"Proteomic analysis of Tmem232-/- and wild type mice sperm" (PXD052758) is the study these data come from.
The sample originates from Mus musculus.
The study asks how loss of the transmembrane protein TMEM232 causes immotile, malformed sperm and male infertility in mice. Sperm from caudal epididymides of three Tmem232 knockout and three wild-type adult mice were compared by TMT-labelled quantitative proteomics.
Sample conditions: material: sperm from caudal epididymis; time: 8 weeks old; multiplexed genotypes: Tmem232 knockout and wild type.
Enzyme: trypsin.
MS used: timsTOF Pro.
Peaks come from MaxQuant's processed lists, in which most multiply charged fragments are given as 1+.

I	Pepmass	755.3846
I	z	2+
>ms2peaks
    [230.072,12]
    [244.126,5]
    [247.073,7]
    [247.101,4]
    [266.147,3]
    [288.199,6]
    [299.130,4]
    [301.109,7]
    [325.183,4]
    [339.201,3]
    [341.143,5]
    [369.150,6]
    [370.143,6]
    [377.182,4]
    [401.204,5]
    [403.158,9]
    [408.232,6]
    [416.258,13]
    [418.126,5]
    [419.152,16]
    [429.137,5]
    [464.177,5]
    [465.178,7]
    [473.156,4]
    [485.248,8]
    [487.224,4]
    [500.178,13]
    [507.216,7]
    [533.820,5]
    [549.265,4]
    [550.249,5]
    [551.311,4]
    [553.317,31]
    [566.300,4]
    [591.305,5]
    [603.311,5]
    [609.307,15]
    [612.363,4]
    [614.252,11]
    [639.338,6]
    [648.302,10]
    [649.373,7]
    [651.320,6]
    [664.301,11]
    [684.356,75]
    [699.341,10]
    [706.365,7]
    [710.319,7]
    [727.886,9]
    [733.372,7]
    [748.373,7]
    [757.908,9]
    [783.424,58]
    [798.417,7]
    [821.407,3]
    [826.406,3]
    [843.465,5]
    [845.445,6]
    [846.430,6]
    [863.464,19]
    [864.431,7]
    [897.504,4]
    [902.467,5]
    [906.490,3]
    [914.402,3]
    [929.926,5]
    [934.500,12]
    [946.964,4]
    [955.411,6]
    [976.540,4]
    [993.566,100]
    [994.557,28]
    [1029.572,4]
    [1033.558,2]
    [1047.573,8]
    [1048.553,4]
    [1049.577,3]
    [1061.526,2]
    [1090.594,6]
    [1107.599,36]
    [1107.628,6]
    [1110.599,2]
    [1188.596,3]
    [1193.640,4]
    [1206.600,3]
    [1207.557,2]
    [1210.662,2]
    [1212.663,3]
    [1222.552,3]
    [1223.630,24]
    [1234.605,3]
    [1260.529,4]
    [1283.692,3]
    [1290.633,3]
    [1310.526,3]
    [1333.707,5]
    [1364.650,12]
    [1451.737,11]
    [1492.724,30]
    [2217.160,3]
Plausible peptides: {"GVMDNPLVMHQLR": "99%"}
Monoisotopic mass: 1508.7592 Da; Bond coverage: 8 of 12; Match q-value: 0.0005; Cleavage: one end was not made by the enzyme
What each peak is: 247.073 internal-MD, 288.199 y_2, 325.183 internal-NPL, 403.158 b_4, 416.258 y_3, 500.178 b_5-NH3, 553.317 y_4, 603.311 y_10-NH3^2, 614.252 b_6, 684.356 y_5, 706.365 internal-PLVMHQ, 710.319 b_7-NH3, 783.424 y_6, 798.417 a_8, 826.406 b_8, 976.540 y_8-NH3, 993.566 y_8, 1107.599 y_9, 1222.552 b_11